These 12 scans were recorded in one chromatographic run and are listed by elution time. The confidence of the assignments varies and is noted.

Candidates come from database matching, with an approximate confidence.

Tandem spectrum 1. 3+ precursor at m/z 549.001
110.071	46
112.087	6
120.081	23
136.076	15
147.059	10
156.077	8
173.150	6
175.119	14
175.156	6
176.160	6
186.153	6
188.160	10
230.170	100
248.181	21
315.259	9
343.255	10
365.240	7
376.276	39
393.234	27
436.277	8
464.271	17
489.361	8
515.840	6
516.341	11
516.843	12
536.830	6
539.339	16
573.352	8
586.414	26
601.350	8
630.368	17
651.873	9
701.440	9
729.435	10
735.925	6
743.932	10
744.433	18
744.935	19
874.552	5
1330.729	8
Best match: [+229.1629]-ITEGVC[+71.0371]RPLK[+229.1629], probable, 90%
Peak annotations: y1 at 376.28, y2 at 489.36, y3 at 586.41, y7^2+ at 536.83, y8^2+ at 601.35, y9^2+ at 651.87, b1 at 343.26, b3 at 573.35, b4 at 630.37, b5 at 729.44, a1 at 315.26, a5 at 701.44, imm(R-NH3) at 112.09, intact tag at 230.17

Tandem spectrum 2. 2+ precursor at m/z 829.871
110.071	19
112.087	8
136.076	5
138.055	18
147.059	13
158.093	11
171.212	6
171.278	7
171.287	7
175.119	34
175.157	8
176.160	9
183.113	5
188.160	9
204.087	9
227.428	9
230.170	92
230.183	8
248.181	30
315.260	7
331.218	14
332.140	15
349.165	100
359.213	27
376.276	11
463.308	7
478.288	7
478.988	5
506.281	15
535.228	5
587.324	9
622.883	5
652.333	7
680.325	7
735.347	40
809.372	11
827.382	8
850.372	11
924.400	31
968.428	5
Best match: [+229.1629]-EFC[+71.0371]EN[+0.9840]LSADC[+71.0371]R, probable, 90%
Peak annotations: y1 at 175.12, y2 at 349.17, y4 at 535.23, y6 at 735.35, y7 at 850.37, b1 at 359.21, b2 at 506.28, b3 at 680.33, b4 at 809.37, b5 at 924.40, y1-NH3 at 158.09, y2-NH3 at 332.14, a1 at 331.22, a2 at 478.29, a3 at 652.33, imm(R-NH3) at 112.09, intact tag at 230.17

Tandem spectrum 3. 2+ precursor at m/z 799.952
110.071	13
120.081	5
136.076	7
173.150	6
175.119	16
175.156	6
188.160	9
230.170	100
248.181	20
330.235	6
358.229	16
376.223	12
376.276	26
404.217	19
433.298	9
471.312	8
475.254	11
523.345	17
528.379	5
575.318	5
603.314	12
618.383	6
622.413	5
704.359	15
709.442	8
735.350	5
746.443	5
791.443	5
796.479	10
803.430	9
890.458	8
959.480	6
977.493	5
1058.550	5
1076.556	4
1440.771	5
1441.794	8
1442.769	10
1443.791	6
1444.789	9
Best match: [+229.1629]-C[+71.0371]AQTVSSVFK[+229.1629], probable, 90%
Peak annotations: y1 at 376.28, y2 at 523.35, y3 at 622.41, y4 at 709.44, y5 at 796.48, b1 at 404.22, b2 at 475.25, b3 at 603.31, b4 at 704.36, b5 at 803.43, b6 at 890.46, b7 at 977.49, b8 at 1076.56, b7-H2O at 959.48, b8-H2O at 1058.55, a1 at 376.22, a3 at 575.32, prec-NH3^2+ at 791.44, imm(F) at 120.08, intact tag at 230.17

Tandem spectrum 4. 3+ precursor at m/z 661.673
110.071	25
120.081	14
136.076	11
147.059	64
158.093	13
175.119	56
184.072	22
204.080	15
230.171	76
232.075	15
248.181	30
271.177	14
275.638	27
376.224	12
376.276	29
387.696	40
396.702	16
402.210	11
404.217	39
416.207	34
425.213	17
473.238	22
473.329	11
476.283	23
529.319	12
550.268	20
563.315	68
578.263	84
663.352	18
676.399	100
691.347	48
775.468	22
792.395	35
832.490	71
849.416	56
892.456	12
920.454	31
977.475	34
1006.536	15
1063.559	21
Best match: [+229.1629]-C[+71.0371]C[+71.0371]LTGAGC[+71.0371]GVLSSTLR, probable, 90%
Peak annotations: y1 at 175.12, y4 at 476.28, y5 at 563.32, y6 at 676.40, y7 at 775.47, y8 at 832.49, y9 at 1006.54, y10 at 1063.56, b1 at 404.22, b2 at 578.26, b3 at 691.35, b4 at 792.40, b5 at 849.42, b6 at 920.45, b7 at 977.48, y1-NH3 at 158.09, y2-NH3 at 271.18, a1 at 376.22, a2 at 550.27, a3 at 663.35, a6 at 892.46, int. GC[+71.0371]-CO at 204.08, int. GC[+71.0371] at 232.08, intact tag at 230.17

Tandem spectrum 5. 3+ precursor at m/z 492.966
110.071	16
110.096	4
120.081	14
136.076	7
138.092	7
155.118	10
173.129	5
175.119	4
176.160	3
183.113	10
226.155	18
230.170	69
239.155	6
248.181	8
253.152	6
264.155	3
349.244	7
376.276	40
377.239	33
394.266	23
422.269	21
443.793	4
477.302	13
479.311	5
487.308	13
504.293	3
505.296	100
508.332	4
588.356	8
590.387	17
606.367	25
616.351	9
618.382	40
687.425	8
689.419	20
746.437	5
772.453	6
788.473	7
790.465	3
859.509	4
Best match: [TMT6plex]-FQIATVTE[Dehydrated]K[TMT6plex], uncertain, 50%; [TMT6plex]-FQIATVT[Dehydrated]EK[TMT6plex], outside chance, 20%; [TMT6plex]-FQIAT[Dehydrated]VTEK[TMT6plex], outside chance, 15%
Peak annotations (best match): y1 at 376.28, y2 at 487.31, y3 at 588.36, y4 at 687.43, y5 at 788.47, y6 at 859.51, b1 at 377.24, b2 at 505.30, b3 at 618.38, b4 at 689.42, b5 at 790.47, b5-H2O at 772.45, a1 at 349.24, a2 at 477.30, a3 at 590.39, imm(F) at 120.08, intact tag at 230.17

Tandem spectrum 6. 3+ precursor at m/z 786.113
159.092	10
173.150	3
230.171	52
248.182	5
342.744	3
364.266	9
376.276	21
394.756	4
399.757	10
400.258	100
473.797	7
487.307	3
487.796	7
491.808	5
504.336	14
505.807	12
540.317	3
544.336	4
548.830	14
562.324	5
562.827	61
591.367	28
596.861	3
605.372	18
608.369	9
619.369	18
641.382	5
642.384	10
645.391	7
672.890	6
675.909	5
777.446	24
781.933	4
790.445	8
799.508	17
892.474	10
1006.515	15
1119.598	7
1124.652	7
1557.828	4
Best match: [TMT6plex]-PK[TMT6plex]DPNNLLNDWSQK[TMT6plex], secure, 99%
Formula: C97[13C]12H173N24[15N]3O30
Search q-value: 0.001
Peak annotations: y1 at 376.28, y2 at 504.34, y3 at 591.37, y4 at 777.45, y5 at 892.47, y6 at 1006.52, y7 at 1119.60, y11 at 1557.83, b2^2+ at 342.74, b3 at 799.51, b3^2+ at 400.26, b5^2+ at 505.81, b6 at 1124.65, b6^2+ at 562.83, b7^2+ at 619.37, b8^2+ at 675.91, b10^2+ at 790.45, y2-NH3 at 487.31, b10-NH3^2+ at 781.93, imm(W) at 159.09, intact tag at 230.17

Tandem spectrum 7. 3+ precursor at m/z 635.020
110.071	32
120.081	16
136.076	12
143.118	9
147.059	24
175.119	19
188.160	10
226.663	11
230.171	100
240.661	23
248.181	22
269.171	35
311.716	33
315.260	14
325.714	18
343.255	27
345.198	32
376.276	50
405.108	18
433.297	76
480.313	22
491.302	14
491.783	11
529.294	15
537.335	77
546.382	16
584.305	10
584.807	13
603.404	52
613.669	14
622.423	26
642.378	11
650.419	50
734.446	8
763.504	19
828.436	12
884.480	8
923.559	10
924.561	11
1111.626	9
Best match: [+229.1629]-LHGILC[+71.0371]DDMGLGK[+229.1629] with an M+2 precursor, probable, 90%
Peak annotations: y1 at 376.28, y2 at 433.30, y3 at 546.38, y4 at 603.40, y5 at 734.45, b1 at 343.26, b2 at 480.31, b2^2+ at 240.66, b3 at 537.34, b3^2+ at 269.17, b4 at 650.42, b4^2+ at 325.71, b5 at 763.50, b8^2+ at 584.31, a1 at 315.26, a4 at 622.42, int. C[+71.0371]DD at 405.11, imm(H) at 110.07, intact tag at 230.17, b8^2+ iso1 at 584.81

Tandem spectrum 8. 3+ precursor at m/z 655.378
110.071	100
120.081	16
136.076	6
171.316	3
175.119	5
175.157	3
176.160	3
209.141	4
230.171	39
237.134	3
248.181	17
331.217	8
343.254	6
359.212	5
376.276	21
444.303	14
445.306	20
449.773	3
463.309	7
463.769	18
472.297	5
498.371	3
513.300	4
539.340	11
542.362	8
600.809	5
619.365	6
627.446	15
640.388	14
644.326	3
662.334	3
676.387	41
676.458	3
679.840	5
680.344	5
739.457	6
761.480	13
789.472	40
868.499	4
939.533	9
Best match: [TMT6plex]-ELFGIHVAEVTYK[TMT6plex], secure, 99%
Formula: C87[13C]8H148N18[15N]2O24
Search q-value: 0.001
Peak annotations: y1 at 376.28, y2 at 539.34, y3 at 640.39, y4 at 739.46, y5 at 868.50, y6 at 939.53, b1 at 359.21, b2 at 472.30, b3 at 619.37, b4 at 676.39, b5 at 789.47, b6^2+ at 463.77, b7^2+ at 513.30, a1 at 331.22, a2 at 444.30, a5 at 761.48, int. HV-CO at 209.14, int. HV at 237.13, imm(H) at 110.07, imm(F) at 120.08, imm(Y) at 136.08, intact tag at 230.17

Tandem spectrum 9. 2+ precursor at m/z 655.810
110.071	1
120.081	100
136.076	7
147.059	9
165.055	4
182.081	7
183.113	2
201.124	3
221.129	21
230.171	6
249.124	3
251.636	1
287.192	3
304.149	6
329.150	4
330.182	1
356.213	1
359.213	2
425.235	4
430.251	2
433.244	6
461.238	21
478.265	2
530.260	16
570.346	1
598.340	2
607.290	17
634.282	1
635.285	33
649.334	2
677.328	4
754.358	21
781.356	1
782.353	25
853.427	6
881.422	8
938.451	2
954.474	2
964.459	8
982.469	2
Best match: [+229.1629]-GC[+71.0371]C[+71.0371]FVTFY, probable, 90%
Peak annotations: y1 at 182.08, y2 at 329.15, b1 at 287.19, b2 at 461.24, b3 at 635.29, b4 at 782.35, b5 at 881.42, b6 at 982.47, b6-H2O at 964.46, a2 at 433.24, a3 at 607.29, a4 at 754.36, a5 at 853.43, a6 at 954.47, int. VT-H2O at 183.11, int. VT at 201.12, int. TF-CO at 221.13, int. TF at 249.12, imm(F) at 120.08, imm(Y) at 136.08, intact tag at 230.17

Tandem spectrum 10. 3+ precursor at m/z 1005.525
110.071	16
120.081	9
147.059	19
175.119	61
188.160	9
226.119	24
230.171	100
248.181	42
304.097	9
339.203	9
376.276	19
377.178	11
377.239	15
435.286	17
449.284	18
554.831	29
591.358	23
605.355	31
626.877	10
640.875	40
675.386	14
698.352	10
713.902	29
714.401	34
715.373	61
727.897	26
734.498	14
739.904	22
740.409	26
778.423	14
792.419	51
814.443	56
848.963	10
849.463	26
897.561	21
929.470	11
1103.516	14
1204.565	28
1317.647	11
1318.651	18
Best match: [+229.1629]-FK[+229.1629]YPNTAC[+71.0371]ELLTC[+71.0371]DVPQISDR with an M+1 precursor, probable, 90%
Peak annotations: y1 at 175.12, y3 at 377.18, y6 at 715.37, y7 at 814.44, y8 at 929.47, y9 at 1103.52, y10 at 1204.57, y11 at 1317.65, b1 at 377.24, b2 at 734.50, b3 at 897.56, b3^2+ at 449.28, b5^2+ at 554.83, b6^2+ at 605.36, b7^2+ at 640.88, b8^2+ at 727.90, b9^2+ at 792.42, b10^2+ at 848.96, y6-NH3 at 698.35, int. PQ at 226.12, int. C[+71.0371]E at 304.10, int. PQI at 339.20, imm(F) at 120.08, intact tag at 230.17, b10^2+ iso1 at 849.46, y11 iso1 at 1318.65

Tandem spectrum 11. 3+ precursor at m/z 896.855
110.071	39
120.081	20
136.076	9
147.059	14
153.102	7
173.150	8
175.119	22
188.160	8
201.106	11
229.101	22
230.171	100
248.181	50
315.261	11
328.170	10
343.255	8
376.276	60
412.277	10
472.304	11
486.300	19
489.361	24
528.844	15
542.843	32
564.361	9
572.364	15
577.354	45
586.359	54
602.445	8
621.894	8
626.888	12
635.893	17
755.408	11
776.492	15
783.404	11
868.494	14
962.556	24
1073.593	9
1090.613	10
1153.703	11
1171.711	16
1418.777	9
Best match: [+229.1629]-K[+229.1629]EGPTLSVPMVQGEC[+71.0371]LLK[+229.1629] with an M+1 precursor, probable, 90%
Peak annotations: y1 at 376.28, y2 at 489.36, y3 at 602.45, y4 at 776.49, y6 at 962.56, y7 at 1090.61, b5^2+ at 486.30, b6^2+ at 542.84, b7 at 1171.71, b7^2+ at 586.36, b8^2+ at 635.89, y7-NH3 at 1073.59, b7-H2O at 1153.70, b7-H2O^2+ at 577.35, b8-H2O^2+ at 626.89, int. PM-CO at 201.11, int. PM at 229.10, int. VPM at 328.17, intact tag at 230.17

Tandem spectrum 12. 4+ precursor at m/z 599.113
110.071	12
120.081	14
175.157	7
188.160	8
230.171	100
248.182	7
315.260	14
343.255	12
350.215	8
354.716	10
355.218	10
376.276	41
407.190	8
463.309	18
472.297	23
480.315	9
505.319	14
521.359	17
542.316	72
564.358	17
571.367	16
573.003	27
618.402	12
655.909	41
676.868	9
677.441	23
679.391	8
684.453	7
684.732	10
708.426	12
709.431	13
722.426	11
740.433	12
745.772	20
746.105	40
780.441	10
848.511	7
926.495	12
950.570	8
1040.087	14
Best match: no peptide assigned

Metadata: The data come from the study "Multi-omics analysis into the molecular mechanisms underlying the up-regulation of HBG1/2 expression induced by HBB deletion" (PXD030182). Species: Homo sapiens. FASP trypsin digestion, 6-plex TMT labelling, HPLC peptide fractionation, TiO2 phosphopeptide enrichment; nano-LC (EASY-nLC 1000) C18 gradient with formic acid/acetonitrile, Orbitrap Exploris 480, DDA top-15 HCD. The sample: strain: HUDEP2; material: cells; mixed conditions: wild type and HBB knockout. The digest was prepared with trypsin. The fragmentation method was HCD.